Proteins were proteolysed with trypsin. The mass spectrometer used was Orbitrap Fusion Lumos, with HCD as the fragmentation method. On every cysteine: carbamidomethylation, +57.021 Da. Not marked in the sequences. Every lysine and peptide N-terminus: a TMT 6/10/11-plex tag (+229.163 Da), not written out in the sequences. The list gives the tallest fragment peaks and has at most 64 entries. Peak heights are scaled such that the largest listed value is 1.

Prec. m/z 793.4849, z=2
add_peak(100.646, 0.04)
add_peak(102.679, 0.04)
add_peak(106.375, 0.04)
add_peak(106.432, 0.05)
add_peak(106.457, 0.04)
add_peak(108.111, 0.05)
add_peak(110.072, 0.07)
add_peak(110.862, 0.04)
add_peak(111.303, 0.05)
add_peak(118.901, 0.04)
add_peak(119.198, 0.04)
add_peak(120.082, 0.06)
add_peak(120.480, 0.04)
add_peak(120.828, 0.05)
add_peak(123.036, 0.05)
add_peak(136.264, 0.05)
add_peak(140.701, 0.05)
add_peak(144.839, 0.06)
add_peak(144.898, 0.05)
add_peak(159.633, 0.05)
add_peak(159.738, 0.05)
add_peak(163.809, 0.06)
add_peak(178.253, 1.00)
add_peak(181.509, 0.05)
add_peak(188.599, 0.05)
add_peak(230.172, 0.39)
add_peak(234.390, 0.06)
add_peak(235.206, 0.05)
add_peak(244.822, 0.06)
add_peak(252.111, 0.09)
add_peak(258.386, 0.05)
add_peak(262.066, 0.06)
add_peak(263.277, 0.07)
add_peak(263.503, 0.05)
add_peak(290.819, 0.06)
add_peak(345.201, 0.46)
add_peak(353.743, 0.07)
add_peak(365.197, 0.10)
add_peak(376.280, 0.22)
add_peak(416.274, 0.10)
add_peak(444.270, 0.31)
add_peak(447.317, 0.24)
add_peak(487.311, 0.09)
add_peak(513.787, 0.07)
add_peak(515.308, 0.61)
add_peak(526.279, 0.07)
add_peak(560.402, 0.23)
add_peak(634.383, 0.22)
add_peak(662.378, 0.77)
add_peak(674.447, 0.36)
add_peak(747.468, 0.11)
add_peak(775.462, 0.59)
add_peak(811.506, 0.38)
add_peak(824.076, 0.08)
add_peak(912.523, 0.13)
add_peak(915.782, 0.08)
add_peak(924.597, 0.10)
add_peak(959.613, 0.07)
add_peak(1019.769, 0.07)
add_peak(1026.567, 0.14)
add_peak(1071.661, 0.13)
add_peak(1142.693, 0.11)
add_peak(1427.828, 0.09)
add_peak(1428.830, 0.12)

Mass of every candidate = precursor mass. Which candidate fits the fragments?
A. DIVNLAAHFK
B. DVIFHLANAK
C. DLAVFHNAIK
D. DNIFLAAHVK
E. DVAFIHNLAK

Pick E, DVAFIHNLAK. Matched ions (b and y): 3 for A, 6 for B, 9 for C, 2 for D and 16 for E.

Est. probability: 0.99
Peak annotations: 662.378 b4 | 515.308 b3 | 775.462 b5 | 345.201 b1 | 230.172 whole tag | 811.506 y5 | 674.447 y4 | 444.270 b2 | 447.317 y2 | 560.402 y3 | 634.383 a4 | 376.280 y1 | 1026.567 b7 | 1071.661 y7 | 912.523 b6 | 747.468 a5 | 1142.693 y8 | 365.197 int IHN | 416.274 a2 | 924.597 y6 | 487.311 a3 | 252.111 int HN | 513.787 b7^2 | 110.072 immonium H | 120.082 immonium F